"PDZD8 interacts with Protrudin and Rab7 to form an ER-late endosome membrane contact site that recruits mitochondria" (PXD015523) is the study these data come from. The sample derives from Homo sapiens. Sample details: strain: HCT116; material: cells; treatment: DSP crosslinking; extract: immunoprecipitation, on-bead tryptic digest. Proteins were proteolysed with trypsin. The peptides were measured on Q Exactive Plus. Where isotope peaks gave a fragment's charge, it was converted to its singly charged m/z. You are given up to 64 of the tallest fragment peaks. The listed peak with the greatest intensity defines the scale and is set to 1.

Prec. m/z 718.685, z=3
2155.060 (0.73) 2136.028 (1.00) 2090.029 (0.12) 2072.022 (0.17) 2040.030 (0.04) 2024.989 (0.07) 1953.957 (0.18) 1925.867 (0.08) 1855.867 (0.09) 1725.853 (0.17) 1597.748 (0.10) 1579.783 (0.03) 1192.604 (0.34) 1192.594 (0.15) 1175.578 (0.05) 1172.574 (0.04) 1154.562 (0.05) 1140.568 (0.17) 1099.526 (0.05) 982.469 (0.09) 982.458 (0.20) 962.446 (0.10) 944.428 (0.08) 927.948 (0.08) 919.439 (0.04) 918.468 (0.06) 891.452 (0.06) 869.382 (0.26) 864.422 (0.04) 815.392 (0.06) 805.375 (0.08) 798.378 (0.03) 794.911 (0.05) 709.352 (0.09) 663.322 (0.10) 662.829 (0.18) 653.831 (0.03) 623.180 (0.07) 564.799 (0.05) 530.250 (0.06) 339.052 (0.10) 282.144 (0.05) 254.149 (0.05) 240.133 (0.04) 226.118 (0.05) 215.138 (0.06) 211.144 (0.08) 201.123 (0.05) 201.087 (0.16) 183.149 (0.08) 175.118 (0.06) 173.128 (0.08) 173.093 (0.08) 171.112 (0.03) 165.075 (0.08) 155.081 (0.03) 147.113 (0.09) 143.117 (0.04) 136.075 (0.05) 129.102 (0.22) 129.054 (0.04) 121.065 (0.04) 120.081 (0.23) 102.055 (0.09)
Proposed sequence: EAVEKEFEPLLNW[+31.9898]M[+15.9949]KDK
P(correct): 0.85
Next best: something unlisted - 0.15
Theoretical neutral mass: 2153.0351 Da | Matched intensity: 37% | Backbone bonds with an ion: 10 of 16 | Protein's organism: Homo sapiens | Neutral mass: 2153.033 Da | Order not shown by the fragments: E6-E8, N12-D16
Peaks accounted for:
a1: 102.055
imm(F): 120.081
y1-H2O: 129.102
y1: 147.113
a2: 173.093
b2: 201.087
b3-H2O: 282.144
b9^2: 530.250
b7-H2O: 815.392
y6: 869.382
y7-CH4SO: 918.468
y14-NH3^2: 919.439
y14^2: 927.948
b8-H2O: 944.428
b8: 962.446
y7: 982.469
b10-H2O: 1154.562
b10: 1172.574
y9-NH3: 1175.578
y9: 1192.604
y12: 1597.748
y13: 1725.853
y15: 1953.957
y16: 2024.989